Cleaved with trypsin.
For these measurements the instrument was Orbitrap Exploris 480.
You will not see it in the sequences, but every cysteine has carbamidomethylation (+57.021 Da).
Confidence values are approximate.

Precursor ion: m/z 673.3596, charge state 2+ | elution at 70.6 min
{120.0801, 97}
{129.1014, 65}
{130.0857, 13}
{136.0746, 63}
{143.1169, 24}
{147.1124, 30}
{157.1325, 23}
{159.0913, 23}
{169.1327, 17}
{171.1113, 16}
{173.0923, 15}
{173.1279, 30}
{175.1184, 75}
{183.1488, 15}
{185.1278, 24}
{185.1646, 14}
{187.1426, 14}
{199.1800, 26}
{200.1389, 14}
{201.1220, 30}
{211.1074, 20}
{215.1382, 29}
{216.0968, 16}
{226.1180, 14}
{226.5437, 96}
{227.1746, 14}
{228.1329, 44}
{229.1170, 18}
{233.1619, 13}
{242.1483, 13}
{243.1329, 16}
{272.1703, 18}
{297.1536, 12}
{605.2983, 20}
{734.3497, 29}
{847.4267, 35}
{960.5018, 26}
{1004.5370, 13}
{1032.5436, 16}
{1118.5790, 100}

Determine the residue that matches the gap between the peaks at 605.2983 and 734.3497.
The gap amounts to 129.0514; the matching residue is glutamate (E) at residue mass 129.0426.

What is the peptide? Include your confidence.
VQSALLEVMAER
Confidence: 0.99

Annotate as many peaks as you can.
1118.5790: y(10), 175.1184: y(1), 228.1329: b(2), 847.4267: y(7), 734.3497: y(6), 960.5018: y(8), 211.1074: b(2)-NH3, 605.2983: y(5), 200.1389: a(2), 297.1536: b(3)-H2O